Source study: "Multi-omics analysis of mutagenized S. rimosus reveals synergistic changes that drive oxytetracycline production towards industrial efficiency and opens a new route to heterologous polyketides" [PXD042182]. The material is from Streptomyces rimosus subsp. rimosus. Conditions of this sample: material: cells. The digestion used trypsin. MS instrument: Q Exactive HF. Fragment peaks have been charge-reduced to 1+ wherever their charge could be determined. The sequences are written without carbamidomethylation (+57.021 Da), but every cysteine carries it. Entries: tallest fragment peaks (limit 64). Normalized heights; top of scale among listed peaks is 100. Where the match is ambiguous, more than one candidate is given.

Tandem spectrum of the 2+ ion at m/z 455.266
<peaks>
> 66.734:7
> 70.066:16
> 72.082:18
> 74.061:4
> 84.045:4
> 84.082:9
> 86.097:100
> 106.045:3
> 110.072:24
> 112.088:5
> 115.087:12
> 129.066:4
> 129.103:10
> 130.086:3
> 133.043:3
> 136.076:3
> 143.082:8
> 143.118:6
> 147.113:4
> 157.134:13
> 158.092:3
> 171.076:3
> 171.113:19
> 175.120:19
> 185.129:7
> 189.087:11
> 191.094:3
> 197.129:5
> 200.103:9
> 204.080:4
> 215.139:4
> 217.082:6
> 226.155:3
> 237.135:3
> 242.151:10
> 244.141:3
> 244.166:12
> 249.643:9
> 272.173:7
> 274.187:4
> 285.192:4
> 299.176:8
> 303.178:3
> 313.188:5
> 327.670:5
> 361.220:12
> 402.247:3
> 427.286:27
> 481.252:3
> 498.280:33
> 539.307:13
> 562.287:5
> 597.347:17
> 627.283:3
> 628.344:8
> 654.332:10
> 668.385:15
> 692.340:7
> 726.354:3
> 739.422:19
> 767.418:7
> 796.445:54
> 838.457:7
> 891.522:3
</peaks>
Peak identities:
mz,ion
72.082,imm V
86.097,imm L/I
110.072,imm H
112.088,imm R-NH3
115.087,internal AA-CO
129.066,internal GA
143.082,internal AA
143.118,a2
158.092,y1-NH3
171.113,b2
175.120,y1
200.103,internal GAA
237.135,internal VH
242.151,b3
249.643,y4 2+
274.187,y2
285.192,a4
299.176,y5 2+
313.188,b4
361.220,y3
481.252,y4-NH3
498.280,y4
597.347,y5
668.385,y6
739.422,y7
796.445,y8
Matches:
- IGAAVHSVR (prob. 99%)
Mods: none; Formula: C39H68N14O11; Intensity explained: 63%; Bond coverage: 8 of 8; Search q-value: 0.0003; Order not fixed by the main ion series: none